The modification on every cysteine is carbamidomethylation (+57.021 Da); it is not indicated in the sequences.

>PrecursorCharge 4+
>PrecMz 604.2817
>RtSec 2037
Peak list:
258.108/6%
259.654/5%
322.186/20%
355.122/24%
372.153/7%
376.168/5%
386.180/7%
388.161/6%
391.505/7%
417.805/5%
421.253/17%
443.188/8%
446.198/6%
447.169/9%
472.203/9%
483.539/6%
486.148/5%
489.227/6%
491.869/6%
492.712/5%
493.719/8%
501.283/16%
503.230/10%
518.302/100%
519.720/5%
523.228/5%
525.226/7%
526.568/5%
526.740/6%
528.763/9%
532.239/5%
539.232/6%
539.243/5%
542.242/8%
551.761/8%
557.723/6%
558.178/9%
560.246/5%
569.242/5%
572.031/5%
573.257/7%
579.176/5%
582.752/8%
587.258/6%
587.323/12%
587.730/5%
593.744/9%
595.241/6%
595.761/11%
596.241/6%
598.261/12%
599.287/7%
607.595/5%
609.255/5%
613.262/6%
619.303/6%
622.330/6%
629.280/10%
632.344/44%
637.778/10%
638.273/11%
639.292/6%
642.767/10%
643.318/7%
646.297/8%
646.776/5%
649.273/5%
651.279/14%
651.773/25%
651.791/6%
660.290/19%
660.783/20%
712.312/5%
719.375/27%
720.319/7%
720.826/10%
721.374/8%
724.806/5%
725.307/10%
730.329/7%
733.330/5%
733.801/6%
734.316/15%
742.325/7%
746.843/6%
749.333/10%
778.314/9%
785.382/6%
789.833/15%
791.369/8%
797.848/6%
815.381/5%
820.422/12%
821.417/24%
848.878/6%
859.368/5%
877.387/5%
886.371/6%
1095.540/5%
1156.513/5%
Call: QENAVSHHTWEFQTSNPVFR
Confidence in the match: 99%
Other candidates: none
Mods: none; Elemental formula: C107H152N32O33; Theoretical neutral mass: 2413.1200 Da; Precursor error: -9.2 ppm; Explained intensity: 46%; Backbone bonds with an ion: 13 of 19; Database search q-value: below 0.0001; Order not fixed by the main ion series: Q1-E2, H7-W10, F12-Q13, F19-R20
Explained peaks: b(2) 258.108, y(4)²⁺ 259.654, y(2) 322.186, b(3)-NH3 355.122, b(3) 372.153, internal HHT 376.168, y(3) 421.253, b(4) 443.188, b(9)-H2O²⁺ 493.719, y(4)-NH3 501.283, y(4) 518.302, b(5)-NH3 525.226, b(13)³⁺ 532.239, b(5) 542.242, b(10)-NH3²⁺ 587.258, b(10)²⁺ 595.761, b(6) 629.280, y(5) 632.344, b(11)-H2O²⁺ 651.279, b(11)-NH3²⁺ 651.773, b(11)²⁺ 660.290, y(6) 719.375, b(12)-H2O²⁺ 724.806, b(12)-NH3²⁺ 725.307, b(7)-NH3 749.333, b(13)²⁺ 797.848, y(7) 820.422, b(8)-NH3 886.371, y(9) 1095.540

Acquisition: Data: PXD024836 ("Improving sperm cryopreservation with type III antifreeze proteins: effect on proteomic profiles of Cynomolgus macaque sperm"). Sample details: organism: Macaca fascicularis; material: sperm. Proteolysis: trypsin. Measurements were performed with timsTOF Pro as the instrument.